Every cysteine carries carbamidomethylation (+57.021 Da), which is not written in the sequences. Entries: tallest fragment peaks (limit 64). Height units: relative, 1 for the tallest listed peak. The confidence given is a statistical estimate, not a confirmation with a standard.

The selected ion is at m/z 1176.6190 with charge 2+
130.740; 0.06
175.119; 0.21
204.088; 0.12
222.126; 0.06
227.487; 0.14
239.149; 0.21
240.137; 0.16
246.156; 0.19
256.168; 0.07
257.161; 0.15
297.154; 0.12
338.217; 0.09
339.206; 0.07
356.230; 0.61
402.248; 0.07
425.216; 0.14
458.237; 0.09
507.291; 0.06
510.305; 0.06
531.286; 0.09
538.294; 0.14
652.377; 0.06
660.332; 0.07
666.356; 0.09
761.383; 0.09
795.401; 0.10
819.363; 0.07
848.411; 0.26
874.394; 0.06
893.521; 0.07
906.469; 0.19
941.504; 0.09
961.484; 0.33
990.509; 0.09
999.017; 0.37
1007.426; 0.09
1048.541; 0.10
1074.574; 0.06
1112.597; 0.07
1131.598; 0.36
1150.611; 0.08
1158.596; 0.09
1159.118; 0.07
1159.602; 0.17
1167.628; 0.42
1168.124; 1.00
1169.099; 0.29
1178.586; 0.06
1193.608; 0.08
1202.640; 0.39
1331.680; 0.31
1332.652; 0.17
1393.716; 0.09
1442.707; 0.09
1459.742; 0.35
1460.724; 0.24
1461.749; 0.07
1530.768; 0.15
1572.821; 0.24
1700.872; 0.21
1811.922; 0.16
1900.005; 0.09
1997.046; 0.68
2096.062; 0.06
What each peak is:
precursor-NH3++ 1168.124
y18 1997.046
b3 356.230
precursor-H2O++ 1167.628
y11 1202.640
y18++ 999.017
y10 1131.598
y13 1459.742
y8 961.484
y12 1331.680
y7 848.411
y14 1572.821
y1 175.119
y15 1700.872
b2-H2O 239.149
y16-NH3++ 906.469
y16-NH3 1811.922
b2-NH3 240.137
b2 257.161
int. PAQQL 538.294
int. PAQQ 425.216
int. PAQ 297.154
y19++ 1048.541
y6 761.383
y4 531.286
y12++ 666.356
y18-NH3++ 990.509
b3-H2O 338.217
y13-NH3 1442.707
y17 1900.005
b10 1150.611
y20++ 1112.597
y3 402.248
b3-NH3 339.206
b8 893.521
y5 660.332
b6 652.377
b5-NH3 507.291
y9 1074.574
y19 2096.062
Candidates:
1. QKVPAQQLQEAGILSTEEVQR	90%
PTMs: none | Elemental formula: C100H170N30O35 | Monoisotopic mass: 2351.2445 Da | Error: -8.9 ppm | Explained intensity: 76% | Backbone bonds with an ion: 18 of 20 | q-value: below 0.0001 | Species: Bos taurus | Precursor neutral mass: 2351.223 Da | Residues whose order the peaks leave open: A5-Q6, V19-Q20

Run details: The sample was sourced from Bos taurus. Conditions of this sample: strain: Holstein; material: rumen epithelium. Peptides were generated by digestion with trypsin. Mass spectrometer: Q Exactive HF. Fragmentation method: HCD.